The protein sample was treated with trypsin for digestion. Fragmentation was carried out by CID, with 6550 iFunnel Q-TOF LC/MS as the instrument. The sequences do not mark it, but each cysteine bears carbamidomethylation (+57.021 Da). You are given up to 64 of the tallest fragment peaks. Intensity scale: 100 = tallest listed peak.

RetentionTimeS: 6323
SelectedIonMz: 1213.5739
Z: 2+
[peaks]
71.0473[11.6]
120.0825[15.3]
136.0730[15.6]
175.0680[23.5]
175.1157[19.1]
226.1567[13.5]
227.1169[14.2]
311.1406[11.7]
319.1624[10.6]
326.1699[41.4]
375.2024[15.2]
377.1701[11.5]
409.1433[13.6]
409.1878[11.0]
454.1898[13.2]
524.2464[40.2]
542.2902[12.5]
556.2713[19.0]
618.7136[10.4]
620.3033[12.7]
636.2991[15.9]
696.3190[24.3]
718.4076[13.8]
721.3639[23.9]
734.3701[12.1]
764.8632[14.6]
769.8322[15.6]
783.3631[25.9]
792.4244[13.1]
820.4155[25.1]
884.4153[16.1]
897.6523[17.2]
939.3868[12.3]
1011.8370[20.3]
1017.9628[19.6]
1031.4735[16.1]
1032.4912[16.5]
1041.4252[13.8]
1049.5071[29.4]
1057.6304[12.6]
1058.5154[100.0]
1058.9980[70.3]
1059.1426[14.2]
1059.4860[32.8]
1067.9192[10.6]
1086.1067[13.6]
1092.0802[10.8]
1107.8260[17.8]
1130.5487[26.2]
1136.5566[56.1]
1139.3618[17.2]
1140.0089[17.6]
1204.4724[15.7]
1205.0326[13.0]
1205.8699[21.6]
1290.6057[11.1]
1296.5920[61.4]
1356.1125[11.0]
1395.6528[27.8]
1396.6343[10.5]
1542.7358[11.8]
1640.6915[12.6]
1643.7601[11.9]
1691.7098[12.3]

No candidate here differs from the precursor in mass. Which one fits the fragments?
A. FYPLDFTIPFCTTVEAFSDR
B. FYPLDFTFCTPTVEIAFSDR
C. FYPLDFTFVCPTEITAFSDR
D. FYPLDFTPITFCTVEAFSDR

Pick C, FYPLDFTFVCPTEITAFSDR.

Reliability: near certain, 99%
What each peak is: y1 (175.1157), y4 (524.2464), y6 (696.3190), y10 (1136.5566), y11 (1296.5920), y12 (1395.6528), y13 (1542.7358), y14 (1643.7601), y18++ (1058.5154), b2 (311.1406), b5 (636.2991), b6 (783.3631), b7 (884.4153), b8 (1031.4735), b9 (1130.5487), b10 (1290.6057), y18-H2O++ (1049.5071), int PLD (326.1699), immonium F (120.0825), immonium Y (136.0730)